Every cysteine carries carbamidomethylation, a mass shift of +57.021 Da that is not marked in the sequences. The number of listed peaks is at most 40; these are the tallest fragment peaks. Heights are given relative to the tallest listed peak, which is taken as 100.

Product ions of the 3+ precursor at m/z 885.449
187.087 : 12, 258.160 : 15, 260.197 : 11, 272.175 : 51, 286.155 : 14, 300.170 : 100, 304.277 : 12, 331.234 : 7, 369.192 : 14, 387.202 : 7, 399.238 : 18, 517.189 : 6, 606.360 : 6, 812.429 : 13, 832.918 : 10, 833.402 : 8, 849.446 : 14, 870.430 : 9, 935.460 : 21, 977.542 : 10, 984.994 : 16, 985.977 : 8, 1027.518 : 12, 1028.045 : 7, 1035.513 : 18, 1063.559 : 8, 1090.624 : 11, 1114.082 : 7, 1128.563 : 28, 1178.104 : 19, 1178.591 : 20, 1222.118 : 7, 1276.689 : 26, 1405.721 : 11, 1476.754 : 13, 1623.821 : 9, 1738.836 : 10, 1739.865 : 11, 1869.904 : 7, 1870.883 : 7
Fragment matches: 258.160 -> int WV-CO, 260.197 -> y2, 272.175 -> a2, 286.155 -> int WV, 300.170 -> b2, 331.234 -> y3, 369.192 -> int VWT-H2O, 387.202 -> int VWT, 399.238 -> b3, 606.360 -> y5, 812.429 -> y14++, 849.446 -> y7, 935.460 -> y16++, 977.542 -> y8, 984.994 -> y17++, 1035.513 -> y18++, 1090.624 -> y9, 1128.563 -> y19++, 1276.689 -> y11, 1405.721 -> y12, 1476.754 -> y13, 1869.904 -> y16
Candidates:
- IWVWTVMDFAEGELKNEQFALK: 99%
Molecular formula: C125H184N28O34S
Share of listed intensity explained: 70%
Bond coverage: 15 of 21
Observed mass: 2653.325 Da

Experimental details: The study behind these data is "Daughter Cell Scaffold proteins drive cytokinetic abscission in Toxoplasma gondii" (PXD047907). The sample was prepared from Toxoplasma gondii GT1. Sample conditions: material: tachyzoites. Protease: trypsin. The instrument in this experiment was Q Exactive.